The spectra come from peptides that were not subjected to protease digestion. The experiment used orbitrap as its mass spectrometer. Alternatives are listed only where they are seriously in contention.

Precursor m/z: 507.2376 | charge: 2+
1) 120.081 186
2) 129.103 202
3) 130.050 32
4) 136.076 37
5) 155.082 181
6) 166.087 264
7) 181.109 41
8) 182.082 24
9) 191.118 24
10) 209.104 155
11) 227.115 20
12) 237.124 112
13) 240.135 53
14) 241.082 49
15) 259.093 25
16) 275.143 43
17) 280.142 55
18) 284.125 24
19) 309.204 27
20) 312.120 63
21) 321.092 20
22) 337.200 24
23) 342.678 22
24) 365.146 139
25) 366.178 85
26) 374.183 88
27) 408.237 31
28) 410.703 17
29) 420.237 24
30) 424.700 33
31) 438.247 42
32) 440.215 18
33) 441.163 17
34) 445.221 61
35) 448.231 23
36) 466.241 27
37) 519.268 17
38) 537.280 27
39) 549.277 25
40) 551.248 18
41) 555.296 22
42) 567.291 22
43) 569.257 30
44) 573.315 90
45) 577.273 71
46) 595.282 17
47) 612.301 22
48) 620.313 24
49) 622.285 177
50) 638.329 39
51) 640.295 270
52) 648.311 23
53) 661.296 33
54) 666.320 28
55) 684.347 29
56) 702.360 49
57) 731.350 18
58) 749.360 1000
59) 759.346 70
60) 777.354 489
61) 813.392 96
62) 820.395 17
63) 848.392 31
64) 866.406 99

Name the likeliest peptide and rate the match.
(-17.03)-QAEEKAHAF (prob. 99%)

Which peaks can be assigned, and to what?
a7	749.360
b7	777.354
b6	640.295
y1	166.087
immonium F	120.081
a2	155.082
b6-18	622.285
internal-AH	209.104
y2	237.124
y7-18	813.392
y5	573.315
y3	374.183
b7-18	759.346
b3	312.120
y4	445.221
internal-AHA	280.142
y6	702.360
internal-EE-18	241.082
internal-AH-28	181.109
b8^2	424.700
b8	848.392
internal-KAHA	408.237
b5	569.257
y6-18	684.347
internal-EKAH	466.241
internal-EE	259.093
internal-KAH	337.200
a3	284.125
y6-18^2	342.678
a6	612.301
b5-18	551.248
b4	441.163
a8	820.395

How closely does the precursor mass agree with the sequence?
The calculated m/z equals 507.2380; accordingly, the error equals -0.8 ppm.

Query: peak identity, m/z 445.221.
m/z 445.221 is identified as y4, representing the last 4 residues (AHAF), charge 1+.

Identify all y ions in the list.
y1, y2, y3, y4, y5 and y6.

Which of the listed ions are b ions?
b3, b4, b5, b6, b7 and b8.